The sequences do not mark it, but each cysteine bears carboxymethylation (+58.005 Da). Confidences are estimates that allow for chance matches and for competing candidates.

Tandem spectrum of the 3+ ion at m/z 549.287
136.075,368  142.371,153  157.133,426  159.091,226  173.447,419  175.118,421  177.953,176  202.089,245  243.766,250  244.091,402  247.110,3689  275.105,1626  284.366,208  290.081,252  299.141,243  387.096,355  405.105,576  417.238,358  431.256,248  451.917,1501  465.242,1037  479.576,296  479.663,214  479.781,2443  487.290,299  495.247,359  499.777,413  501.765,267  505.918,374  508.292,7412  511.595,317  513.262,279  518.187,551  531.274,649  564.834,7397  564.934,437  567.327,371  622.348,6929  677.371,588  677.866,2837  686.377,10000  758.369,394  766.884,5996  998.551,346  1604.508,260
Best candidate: LCQDLGPGAFRLAAR (very strong, 99%)
Modified residues: only the fixed ones; Theoretical neutral mass: 1644.8406 Da; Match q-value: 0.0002; Protein match: Alpha-2-antiplasmin (SERPINF2, P08697); Location: 151-165; Organism: Homo sapiens; Observed mass: 1644.839 Da; Order not shown by the fragments: G8-A14
Interpreted peaks: 175.118 is y1, 431.256 is y8²⁺, 479.781 is y9²⁺, 508.292 is y10²⁺, 564.834 is y11²⁺, 622.348 is y12²⁺, 686.377 is y13²⁺, 766.884 is y14²⁺, 511.595 is y14³⁺, 275.105 is b2, 518.187 is b4, 998.551 is y10-NH3, 499.777 is y10-NH3²⁺, 677.371 is y13-H2O²⁺, 677.866 is y13-NH3²⁺, 758.369 is y14-NH3²⁺, 247.110 is a2, 244.091 is internal QD, 290.081 is internal CQ, 405.105 is internal CQD

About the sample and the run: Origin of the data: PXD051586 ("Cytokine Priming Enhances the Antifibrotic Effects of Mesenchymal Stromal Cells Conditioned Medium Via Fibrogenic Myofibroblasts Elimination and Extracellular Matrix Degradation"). The origin of the sample is Homo sapiens. Sample conditions: strain: adipose-derived mesenchymal stromal cells; material: conditioned medium; treatment: none (resting); extract: proteins retained on 3 kDa filter. enzyme=trypsin. Acquired on Orbitrap Fusion.